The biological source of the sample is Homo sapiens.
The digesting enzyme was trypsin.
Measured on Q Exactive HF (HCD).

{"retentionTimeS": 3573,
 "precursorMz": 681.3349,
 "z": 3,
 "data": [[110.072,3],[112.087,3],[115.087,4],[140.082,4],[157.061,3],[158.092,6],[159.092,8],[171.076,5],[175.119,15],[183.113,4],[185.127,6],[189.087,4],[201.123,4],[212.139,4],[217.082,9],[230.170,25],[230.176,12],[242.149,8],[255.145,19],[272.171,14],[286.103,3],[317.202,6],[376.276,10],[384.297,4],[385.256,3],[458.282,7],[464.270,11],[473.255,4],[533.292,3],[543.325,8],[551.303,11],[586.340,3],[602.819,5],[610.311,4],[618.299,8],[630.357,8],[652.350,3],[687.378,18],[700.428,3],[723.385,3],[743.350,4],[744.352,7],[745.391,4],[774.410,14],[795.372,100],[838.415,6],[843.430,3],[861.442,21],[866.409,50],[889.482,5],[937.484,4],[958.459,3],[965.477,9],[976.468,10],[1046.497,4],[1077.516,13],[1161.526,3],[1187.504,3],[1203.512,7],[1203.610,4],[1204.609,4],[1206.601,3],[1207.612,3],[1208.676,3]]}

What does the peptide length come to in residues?
18 amino acid residues.

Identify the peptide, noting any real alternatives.
[TMT6plex]-SFSEDAVTDSSGSGTLPR
Chance of being right: 0.99

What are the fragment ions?
795.372 = b5, 866.409 = b6, 230.170 = cleaved tag, 861.442 = y9, 255.145 = y2-NH3, 687.378 = y7, 175.119 = y1, 272.171 = y2, 774.410 = y8, 1077.516 = y11, 551.303 = b3, 464.270 = b2, 976.468 = y10, 217.082 = int. SE, 965.477 = b7, 543.325 = y5, 630.357 = y6, 317.202 = b1, 838.415 = a6, 158.092 = y1-NH3, 937.484 = a7, 189.087 = int. SE-CO, 201.123 = int. VT, 183.113 = int. VT-H2O, 385.256 = y3, 843.430 = y9-H2O, 112.087 = immonium R-NH3, 533.292 = b3-H2O, 958.459 = y10-H2O

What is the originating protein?
Inverted formin-2 (INF2, Q27J81), residues 1192 to 1209.

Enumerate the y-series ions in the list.
y1, y2, y3, y5, y6, y7, y8, y9, y10 and y11.

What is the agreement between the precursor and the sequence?
Computed m/z 681.3340, giving +1.3 ppm error.